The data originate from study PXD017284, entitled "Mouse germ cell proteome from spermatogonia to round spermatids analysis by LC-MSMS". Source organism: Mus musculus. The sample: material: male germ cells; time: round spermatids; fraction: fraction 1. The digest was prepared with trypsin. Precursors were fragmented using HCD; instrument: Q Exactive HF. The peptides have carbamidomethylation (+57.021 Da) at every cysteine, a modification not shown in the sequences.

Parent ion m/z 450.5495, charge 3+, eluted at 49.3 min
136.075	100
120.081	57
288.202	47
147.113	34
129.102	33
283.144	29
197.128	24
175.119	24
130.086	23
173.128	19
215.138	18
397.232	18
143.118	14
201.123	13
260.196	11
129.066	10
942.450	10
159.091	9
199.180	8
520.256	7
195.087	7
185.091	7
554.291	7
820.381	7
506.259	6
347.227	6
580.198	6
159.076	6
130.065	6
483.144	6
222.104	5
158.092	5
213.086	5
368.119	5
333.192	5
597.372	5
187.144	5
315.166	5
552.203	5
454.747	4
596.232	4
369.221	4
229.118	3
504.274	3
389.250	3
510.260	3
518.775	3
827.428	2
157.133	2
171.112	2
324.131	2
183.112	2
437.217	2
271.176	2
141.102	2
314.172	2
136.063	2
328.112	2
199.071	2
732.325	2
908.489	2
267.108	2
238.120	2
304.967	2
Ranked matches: {"YFPDDDHLSLK": "99%"}
Calculated monoisotopic mass: 1348.6299 Da
Precursor error: -2.4 ppm
Matched intensity: 56%
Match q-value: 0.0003
Species: Mus musculus
Order not shown by the fragments: Y1-F2, H7-L8
Peaks accounted for: 120.081 Imm-F | 129.102 y1-H2O | 130.086 y1-NH3 | 136.075 Imm-Y | 147.113 y1 | 173.128 internal LS-CO | 183.112 internal LS-H2O | 185.091 internal PD-CO | 201.123 internal LS | 213.086 internal PD | 260.196 y2 | 283.144 a2 | 328.112 internal PDD | 347.227 y3 | 368.119 internal DDH | 483.144 internal DDDH | 520.256 y9^2 | 580.198 internal PDDDH | 597.372 y5 | 827.428 y7 | 942.450 y8